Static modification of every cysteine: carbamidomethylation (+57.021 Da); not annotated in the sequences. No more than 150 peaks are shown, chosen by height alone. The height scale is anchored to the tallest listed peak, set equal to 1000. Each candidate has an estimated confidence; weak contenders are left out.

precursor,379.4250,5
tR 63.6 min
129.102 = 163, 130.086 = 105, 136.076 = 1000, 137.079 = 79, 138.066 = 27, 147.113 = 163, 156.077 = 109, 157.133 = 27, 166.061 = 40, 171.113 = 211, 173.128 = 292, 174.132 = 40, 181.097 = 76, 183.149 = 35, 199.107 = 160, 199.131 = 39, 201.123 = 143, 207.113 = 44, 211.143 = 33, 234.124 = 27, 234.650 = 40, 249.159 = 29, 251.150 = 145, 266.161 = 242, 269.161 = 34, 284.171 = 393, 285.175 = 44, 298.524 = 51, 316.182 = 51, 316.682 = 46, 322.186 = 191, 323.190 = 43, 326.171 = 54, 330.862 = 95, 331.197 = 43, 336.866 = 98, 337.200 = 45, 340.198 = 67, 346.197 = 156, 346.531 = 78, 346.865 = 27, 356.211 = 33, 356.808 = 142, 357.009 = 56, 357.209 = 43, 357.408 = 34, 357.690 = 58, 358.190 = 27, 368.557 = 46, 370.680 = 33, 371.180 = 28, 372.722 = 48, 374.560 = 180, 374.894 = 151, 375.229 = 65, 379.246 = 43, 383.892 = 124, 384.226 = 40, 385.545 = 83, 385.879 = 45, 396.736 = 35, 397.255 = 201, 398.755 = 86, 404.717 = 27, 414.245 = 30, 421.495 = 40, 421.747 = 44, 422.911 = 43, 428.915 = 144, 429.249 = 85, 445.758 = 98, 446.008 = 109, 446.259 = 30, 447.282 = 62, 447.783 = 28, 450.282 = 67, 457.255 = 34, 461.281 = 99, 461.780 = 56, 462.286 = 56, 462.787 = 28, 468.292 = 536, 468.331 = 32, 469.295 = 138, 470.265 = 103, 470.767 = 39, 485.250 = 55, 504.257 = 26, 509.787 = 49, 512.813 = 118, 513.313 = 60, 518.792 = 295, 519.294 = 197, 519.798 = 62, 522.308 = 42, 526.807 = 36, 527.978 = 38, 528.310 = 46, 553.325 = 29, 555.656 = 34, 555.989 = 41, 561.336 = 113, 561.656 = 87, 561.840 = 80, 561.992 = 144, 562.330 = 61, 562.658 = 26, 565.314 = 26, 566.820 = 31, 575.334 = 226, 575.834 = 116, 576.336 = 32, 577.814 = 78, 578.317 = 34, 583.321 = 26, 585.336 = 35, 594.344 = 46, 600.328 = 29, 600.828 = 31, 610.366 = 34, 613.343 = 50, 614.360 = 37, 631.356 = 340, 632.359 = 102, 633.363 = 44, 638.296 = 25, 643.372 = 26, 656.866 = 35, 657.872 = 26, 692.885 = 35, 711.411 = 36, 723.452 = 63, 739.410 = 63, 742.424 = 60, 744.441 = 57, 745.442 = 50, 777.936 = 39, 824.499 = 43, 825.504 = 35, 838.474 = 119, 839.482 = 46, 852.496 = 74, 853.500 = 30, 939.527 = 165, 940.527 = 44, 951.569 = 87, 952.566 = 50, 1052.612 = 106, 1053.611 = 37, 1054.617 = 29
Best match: IPTVERKPLDLYALHK
Conf.: 99%
Elemental formula: C88H145N23O23
Monoisotopic mass: 1892.0884 Da
Error: +0.1 ppm
Matched intensity: 48%
Cleavages seen: 11 of 15
Measured neutral mass: 1892.089 Da
Fragment ions: y1-H2O (129.10); y1-NH3 (130.09); imm(Y) (136.08); imm(Y) isotope (137.08); y1 (147.11); a2 (183.15); y3++ (199.13); b2 (211.14); y4++ (234.65); y2-H2O (266.16); y2 (284.17); y2 isotope (285.18); y5++ (316.18); internal ALH (322.19); internal ALH isotope (323.19); internal PLD (326.17); y15^5 (356.81); y15^5 isotope (357.01); y9+++ (357.21); y6++ (372.72); y3-H2O (379.25); b10+++ (383.89); b10+++ isotope (384.23); y3 (397.26); internal ERK (414.25); y4-H2O (450.28); b8++ (461.28); b8++ isotope (461.78); b8++ 2nd isotope (462.29); b8++ 3rd isotope (462.79); y4 (468.29); y4 isotope (469.30); internal YALH (485.25); internal VERK (513.31); y13+++ (527.98); y13+++ isotope (528.31); y14+++ (561.66); y14+++ isotope (561.99); y14+++ 2nd isotope (562.33); b10-NH3++ (566.82); b10++ (575.33); b10++ isotope (575.83); b10++ 2nd isotope (576.34); internal PTVER (583.32); y5 (631.36); y5 isotope (632.36); y5 2nd isotope (633.36); internal PTVERK (711.41); y6 (744.44); y6 isotope (745.44); b7 (824.50); b7 isotope (825.50)

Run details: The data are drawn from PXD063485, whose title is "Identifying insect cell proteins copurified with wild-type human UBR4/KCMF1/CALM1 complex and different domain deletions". The sample comes from Trichoplusia ni. Conditions of this sample: strain: High Five cells; material: purified recombinant human UBR4/KCMF1/CALM1 complex with copurified insect proteins; extract: HisTrap affinity and size-exclusion purification. The peptides result from digestion with trypsin. Run on Orbitrap Exploris 480, fragmented with HCD.